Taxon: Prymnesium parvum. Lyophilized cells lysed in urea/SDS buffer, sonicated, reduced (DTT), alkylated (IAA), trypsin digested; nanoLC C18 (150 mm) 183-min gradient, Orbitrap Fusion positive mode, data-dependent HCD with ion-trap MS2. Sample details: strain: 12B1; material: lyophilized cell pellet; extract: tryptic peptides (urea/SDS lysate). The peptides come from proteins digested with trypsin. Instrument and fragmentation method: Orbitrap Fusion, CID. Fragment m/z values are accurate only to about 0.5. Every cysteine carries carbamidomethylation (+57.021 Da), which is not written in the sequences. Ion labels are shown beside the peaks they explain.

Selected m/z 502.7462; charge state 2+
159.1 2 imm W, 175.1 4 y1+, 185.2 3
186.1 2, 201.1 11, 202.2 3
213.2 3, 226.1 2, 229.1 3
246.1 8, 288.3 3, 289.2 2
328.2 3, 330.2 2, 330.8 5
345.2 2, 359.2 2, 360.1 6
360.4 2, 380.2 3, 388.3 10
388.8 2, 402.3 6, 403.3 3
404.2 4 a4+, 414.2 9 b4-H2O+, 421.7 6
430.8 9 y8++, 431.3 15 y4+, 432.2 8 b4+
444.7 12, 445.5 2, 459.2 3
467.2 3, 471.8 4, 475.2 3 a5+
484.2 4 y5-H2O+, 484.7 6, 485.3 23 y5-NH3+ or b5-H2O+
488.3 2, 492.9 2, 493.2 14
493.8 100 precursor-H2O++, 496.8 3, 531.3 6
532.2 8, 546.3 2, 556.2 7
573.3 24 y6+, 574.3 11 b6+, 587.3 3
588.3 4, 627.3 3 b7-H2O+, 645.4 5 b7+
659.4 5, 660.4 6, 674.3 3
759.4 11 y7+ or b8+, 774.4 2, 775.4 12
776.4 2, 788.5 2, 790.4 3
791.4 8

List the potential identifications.
SGTWAAANAR
Reliability: almost certain, 99%